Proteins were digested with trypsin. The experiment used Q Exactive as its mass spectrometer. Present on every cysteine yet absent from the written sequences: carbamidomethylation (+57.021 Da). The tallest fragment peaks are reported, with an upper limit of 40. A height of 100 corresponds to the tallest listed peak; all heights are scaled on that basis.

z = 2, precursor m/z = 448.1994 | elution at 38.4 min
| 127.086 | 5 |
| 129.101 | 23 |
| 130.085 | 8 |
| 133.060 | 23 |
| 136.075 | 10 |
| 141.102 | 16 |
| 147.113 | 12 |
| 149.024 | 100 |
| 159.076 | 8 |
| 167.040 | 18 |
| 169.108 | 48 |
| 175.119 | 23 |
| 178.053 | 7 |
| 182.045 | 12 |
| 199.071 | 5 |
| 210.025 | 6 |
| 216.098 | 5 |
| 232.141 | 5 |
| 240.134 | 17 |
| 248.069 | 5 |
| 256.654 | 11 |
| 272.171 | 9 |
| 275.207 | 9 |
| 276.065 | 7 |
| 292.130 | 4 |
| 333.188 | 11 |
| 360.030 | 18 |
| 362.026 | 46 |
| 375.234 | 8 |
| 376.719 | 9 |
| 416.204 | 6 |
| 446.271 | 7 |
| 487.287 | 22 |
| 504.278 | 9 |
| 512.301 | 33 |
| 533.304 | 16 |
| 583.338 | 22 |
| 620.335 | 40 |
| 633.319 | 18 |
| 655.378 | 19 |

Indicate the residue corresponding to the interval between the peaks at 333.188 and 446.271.
The spacing comes out at 113.083. That corresponds to leucine or isoleucine (L/I), residue mass 113.084.

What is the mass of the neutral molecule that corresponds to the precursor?
(m/z − 1.00728) × 2 = 894.384 Da.

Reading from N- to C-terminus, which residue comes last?
Arginine (R).

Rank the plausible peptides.
DCSSLTGR (confident, 99%)

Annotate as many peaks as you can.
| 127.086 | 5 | ?
| 129.101 | 23 | ?
| 130.085 | 8 | ?
| 133.060 | 23 | ?
| 136.075 | 10 | ?
| 141.102 | 16 | ?
| 147.113 | 12 | ?
| 149.024 | 100 | ?
| 159.076 | 8 | ?
| 167.040 | 18 | ?
| 169.108 | 48 | ?
| 175.119 | 23 | y1
| 178.053 | 7 | ?
| 182.045 | 12 | ?
| 199.071 | 5 | ?
| 210.025 | 6 | ?
| 216.098 | 5 | ?
| 232.141 | 5 | y2
| 240.134 | 17 | ?
| 248.069 | 5 | a2
| 256.654 | 11 | ?
| 272.171 | 9 | ?
| 275.207 | 9 | ?
| 276.065 | 7 | b2
| 292.130 | 4 | ?
| 333.188 | 11 | y3
| 360.030 | 18 | ?
| 362.026 | 46 | ?
| 375.234 | 8 | ?
| 376.719 | 9 | ?
| 416.204 | 6 | ?
| 446.271 | 7 | y4
| 487.287 | 22 | ?
| 504.278 | 9 | ?
| 512.301 | 33 | ?
| 533.304 | 16 | y5
| 583.338 | 22 | ?
| 620.335 | 40 | y6
| 633.319 | 18 | ?
| 655.378 | 19 | ?

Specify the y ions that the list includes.
y1, y2, y3, y4, y5 and y6.

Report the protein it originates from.
Death domain-associated protein 6 (DAXX, Q9UER7), residues 244 to 251.

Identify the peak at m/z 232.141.
The peak at m/z 232.141 is assigned to y2, which represents the last 2 residues (GR), charge 1+.